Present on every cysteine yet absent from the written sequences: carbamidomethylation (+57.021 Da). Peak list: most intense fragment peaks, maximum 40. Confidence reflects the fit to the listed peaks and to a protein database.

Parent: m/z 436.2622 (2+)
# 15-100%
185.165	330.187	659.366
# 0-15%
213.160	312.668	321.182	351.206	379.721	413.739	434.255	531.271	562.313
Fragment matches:
m/z 434.255: y3
m/z 562.313: y4
m/z 659.366: y5
m/z 330.187: y5++
m/z 379.721: y6++
m/z 213.160: b2
m/z 185.165: a2
Putative IDs: {"LVPQMRK": 0.99}
Modified residues: none
Calculated monoisotopic mass: 870.5109 Da
Observed mass: 870.510 Da
Order not fixed by the main ion series: M5-K7

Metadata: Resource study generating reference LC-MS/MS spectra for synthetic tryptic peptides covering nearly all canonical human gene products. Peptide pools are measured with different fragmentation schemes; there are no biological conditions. The sample: run type: standard. Fragmentation was carried out by HCD. The peptides are synthetic standards.